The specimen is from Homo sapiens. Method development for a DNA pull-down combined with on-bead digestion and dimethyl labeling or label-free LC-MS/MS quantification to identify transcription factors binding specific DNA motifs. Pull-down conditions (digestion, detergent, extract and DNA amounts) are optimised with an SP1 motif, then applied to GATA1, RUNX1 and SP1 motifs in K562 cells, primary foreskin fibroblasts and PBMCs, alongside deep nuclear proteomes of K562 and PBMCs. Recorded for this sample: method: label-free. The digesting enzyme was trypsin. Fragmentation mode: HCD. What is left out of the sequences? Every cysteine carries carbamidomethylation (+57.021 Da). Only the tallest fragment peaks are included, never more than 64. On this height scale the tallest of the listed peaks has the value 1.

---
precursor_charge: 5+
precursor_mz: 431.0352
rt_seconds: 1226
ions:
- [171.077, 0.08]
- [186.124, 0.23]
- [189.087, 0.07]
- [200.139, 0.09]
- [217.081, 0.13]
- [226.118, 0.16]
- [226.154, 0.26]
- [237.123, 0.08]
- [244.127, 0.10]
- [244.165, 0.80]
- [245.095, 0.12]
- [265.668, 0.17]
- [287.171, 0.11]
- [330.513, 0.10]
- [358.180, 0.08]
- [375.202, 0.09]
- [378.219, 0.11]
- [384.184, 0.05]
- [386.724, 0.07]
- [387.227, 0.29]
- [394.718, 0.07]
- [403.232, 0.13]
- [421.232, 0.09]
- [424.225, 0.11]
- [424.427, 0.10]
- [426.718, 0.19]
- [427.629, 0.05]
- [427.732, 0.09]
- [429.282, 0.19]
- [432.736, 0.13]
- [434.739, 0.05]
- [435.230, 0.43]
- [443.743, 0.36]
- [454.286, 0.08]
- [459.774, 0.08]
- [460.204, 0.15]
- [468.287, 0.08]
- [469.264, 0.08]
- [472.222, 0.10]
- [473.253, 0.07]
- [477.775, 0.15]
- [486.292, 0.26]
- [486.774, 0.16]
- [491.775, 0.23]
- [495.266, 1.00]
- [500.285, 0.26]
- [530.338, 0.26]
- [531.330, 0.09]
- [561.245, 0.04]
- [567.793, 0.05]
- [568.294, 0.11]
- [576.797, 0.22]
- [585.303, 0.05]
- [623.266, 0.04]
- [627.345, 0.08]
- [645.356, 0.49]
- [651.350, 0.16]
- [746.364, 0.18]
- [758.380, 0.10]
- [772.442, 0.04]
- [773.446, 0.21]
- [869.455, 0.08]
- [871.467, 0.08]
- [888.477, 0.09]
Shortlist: {"KTGKPM(ox)INLYTDKDTGKPK": 0.99}
Molecular formula: C94H159N25O30S
Theoretical neutral mass: 2150.1405 Da
Mass error: -0.4 ppm
Cleavages seen: 11 of 18
From protein: TATA-binding protein-associated factor 2N (TAF15, Q92804)
Location: 265-283
Species: Homo sapiens
Identified fragments: 186.124 is int GK; 189.087 is int TD-CO; 217.081 is int TD; 226.154 is y2-H2O+; 244.127 is int DK; 244.165 is y2+; 245.095 is int PM(ox); 265.668 is y5++; 287.171 is b3+; 330.513 is y9+++; 358.180 is int PM(ox)I; 386.724 is b7++; 387.227 is y7++; 427.629 is precursor-NH3^5; 429.282 is y4+; 434.739 is b8-H2O++; 435.230 is b8-NH3++; 443.743 is b8++; 460.204 is int TDKD; 472.222 is int PM(ox)IN; 491.775 is b9-NH3++; 495.266 is y9++; 500.285 is b9++; 567.793 is y10-H2O++; 576.797 is y10++; 585.303 is int PM(ox)INL; 627.345 is y6-H2O+; 645.356 is y6+; 772.442 is b7+; 773.446 is y7+; 869.455 is b8-NH3+; 888.477 is y8+